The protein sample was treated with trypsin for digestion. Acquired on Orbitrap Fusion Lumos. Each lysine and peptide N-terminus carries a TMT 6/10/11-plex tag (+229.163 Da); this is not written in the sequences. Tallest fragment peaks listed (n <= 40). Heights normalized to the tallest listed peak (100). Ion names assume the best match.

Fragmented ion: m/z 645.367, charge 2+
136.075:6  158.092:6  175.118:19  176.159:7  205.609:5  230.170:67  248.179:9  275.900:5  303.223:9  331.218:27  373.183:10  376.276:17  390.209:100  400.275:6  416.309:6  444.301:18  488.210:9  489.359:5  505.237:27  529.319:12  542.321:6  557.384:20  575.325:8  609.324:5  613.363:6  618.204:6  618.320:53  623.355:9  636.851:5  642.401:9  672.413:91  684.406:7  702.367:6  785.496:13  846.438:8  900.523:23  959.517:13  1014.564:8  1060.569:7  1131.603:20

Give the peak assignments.
y1 +R: 175.118
y3 +NT: 390.209
y4 +D: 505.237
y5 +I: 618.320
y7 +LD: 846.438
y8 +L: 959.517
b1 +T: 331.218
b2 +L: 444.301
b3 +L: 557.384
b4 +D: 672.413
b5 +I: 785.496
b6 +D: 900.523
b7 +N: 1014.564
y1-NH3: 158.092
y3-NH3: 373.183
y4-NH3: 488.210
a1: 303.223
a2: 416.309
precursor-NH3++: 636.851
whole tag: 230.170

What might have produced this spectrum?
TLLDIDNTR 0.90; TLLDLDNTR 0.10
These differ only by I and L, which have the same mass.

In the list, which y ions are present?
y1, y3, y4, y5, y7 and y8.